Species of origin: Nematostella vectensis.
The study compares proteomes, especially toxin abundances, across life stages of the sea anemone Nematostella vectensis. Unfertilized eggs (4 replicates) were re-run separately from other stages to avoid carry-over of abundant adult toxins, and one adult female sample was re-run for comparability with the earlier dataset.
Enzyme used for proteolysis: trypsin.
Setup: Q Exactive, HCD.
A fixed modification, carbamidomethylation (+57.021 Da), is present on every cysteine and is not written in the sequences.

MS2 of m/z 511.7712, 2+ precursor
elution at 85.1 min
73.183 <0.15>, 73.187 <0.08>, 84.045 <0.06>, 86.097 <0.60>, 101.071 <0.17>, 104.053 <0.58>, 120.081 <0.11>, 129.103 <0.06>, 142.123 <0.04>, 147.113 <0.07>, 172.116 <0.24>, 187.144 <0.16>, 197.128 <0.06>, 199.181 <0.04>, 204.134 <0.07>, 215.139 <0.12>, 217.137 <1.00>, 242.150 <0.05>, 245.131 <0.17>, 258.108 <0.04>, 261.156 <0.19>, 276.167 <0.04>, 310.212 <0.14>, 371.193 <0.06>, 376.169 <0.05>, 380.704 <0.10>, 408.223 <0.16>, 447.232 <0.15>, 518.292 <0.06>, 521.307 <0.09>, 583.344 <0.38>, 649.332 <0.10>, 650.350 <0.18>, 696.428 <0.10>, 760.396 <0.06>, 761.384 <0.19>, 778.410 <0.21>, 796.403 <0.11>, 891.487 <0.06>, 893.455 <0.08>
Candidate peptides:
#1 MLQELFGGK: 0.99
Modified residues: none
Calculated mass: 1021.5267 Da
Mass error: +1.2 ppm
Share of listed intensity explained: 67%
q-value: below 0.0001
Precursor neutral mass: 1021.528 Da
Stretches of unproven order: none
Interpreted peaks: a2 217.137, immonium L/I 86.097, immonium M 104.053, y7 778.410, y7-NH3 761.384, y3 261.156, y6 650.350, b2 245.131, immonium Q 101.071, y4 408.223, immonium F 120.081, y7-H2O^2 380.704, y5 521.307, y2 204.134, y1 147.113, y1-H2O 129.103, immonium E-H2O 84.045, y8 891.487, y7-H2O 760.396, internal LQE 371.193, internal LQ 242.150, internal QE 258.108